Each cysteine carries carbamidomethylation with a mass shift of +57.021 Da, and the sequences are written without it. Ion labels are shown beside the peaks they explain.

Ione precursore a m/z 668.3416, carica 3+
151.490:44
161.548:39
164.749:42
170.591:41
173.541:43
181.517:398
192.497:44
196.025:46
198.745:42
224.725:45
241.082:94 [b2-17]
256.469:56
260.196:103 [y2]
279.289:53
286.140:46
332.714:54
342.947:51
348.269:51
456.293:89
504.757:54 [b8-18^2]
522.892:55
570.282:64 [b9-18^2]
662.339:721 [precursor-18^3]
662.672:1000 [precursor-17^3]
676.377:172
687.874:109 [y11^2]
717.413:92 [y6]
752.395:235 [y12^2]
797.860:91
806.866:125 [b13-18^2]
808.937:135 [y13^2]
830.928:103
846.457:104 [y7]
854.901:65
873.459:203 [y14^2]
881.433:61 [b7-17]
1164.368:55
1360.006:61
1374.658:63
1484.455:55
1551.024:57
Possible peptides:
#1 QEELERLQMEEQSLIK (0.90)
Molecular formula: C84H143N23O31S
Theoretical neutral mass: 2002.0041 Da
Precursor error: -0.6 ppm
Share of listed intensity explained: 61%
Bonds covered: 7 of 15
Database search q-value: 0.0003
Measured neutral mass: 2002.003 Da
Order not shown by the fragments: Q1-E2, R6-M9, E11-L14, I15-K16

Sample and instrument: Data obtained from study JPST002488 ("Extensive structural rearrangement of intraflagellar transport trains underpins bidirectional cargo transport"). The sample material stems from Chlamydomonas reinhardtii. Conditions of this sample: strain: CC-4422 (dhc1b-3, mt+); genotype: dhc1b-3 temperature-sensitive dynein-2 heavy chain mutant; material: cilia; treatment: 34 °C for 10 hours, in situ DSSO cross-linking; medium: Tris-acetate-phosphate (TAP); extract: DSSO cross-linked peptides, size exclusion chromatography fraction; fraction: SEC C4. Digestion: trypsin. The instrument used was Orbitrap Eclipse.